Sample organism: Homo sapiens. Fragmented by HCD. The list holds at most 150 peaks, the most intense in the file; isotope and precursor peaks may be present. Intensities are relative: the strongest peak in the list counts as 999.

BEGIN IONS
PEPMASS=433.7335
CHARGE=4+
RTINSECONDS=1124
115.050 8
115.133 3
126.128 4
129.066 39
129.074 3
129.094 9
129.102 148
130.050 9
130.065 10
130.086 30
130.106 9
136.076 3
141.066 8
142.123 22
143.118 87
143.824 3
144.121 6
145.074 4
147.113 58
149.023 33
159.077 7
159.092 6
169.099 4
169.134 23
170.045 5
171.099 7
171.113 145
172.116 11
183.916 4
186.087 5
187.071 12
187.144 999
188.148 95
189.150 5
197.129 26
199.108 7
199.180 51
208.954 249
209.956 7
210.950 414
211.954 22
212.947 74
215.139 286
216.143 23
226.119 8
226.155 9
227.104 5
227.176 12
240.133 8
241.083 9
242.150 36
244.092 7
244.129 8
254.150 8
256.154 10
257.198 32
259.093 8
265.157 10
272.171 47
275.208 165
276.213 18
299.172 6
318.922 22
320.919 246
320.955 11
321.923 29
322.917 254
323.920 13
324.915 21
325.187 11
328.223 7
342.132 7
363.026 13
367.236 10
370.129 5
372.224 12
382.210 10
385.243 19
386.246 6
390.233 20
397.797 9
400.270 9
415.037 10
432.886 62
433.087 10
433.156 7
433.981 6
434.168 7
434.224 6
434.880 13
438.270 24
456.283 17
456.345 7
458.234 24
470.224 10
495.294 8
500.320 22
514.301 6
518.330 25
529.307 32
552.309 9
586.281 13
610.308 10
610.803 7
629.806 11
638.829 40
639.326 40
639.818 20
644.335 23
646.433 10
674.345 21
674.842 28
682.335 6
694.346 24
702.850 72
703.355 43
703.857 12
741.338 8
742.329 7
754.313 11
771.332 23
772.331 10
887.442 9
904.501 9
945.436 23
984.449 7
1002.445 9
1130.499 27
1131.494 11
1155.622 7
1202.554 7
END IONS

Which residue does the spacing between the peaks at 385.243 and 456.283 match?
Delta = 71.040; match: alanine (A) (residue mass 71.037).

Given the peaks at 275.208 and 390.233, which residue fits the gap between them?
Peak-to-peak difference 115.025; matches aspartate (D), residue mass 115.027.

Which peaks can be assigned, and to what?
147.113: y1, 275.208: y2, 390.233: y3, 518.330: y4, 646.433: y5, 904.501: y7, 610.308: y10^2, 638.829: y11^2, 674.345: y12^2, 702.850: y13^2, 215.139: b2, 328.223: b3, 385.243: b4, 456.283: b5, 129.102: y1-18, 130.086: y1-17, 257.198: y2-18, 372.224: y3-18, 500.320: y4-18, 629.806: y11-18^2, 694.346: y13-17^2, 197.129: b2-18, 367.236: b4-18, 438.270: b5-18, 495.294: b6-18, 552.309: b7-18, 187.144: a2, 115.050: GG internal, 129.066: GA internal, 143.118: LG-28 internal, 159.077: GE-28 internal, 171.113: LG internal, 186.087: GAG internal, 187.071: GE internal, 199.180: LL-28 internal, 227.176: LL internal, 241.083: EE-18 internal, 242.150: LGA internal, 244.092: GGE internal, 244.129: KD internal, 259.093: EE internal, 299.172: LGAG internal, 144.121: LG-28 internal+i, 172.116: LG internal+i, 188.148: a2+i, 189.150: a2+2i, 216.143: b2+i, 276.213: y2+i, 386.246: b4+i, 639.326: y11^2+i, 674.842: y12^2+i, 703.355: y13^2+i, 703.857: y13^2+2i

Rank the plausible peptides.
TLLGAGGEEEEKKDKK
Confidence in the match: high

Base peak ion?
At m/z 187.144: a2, corresponding to the first 2 residues (TL), charge 1+, minus CO.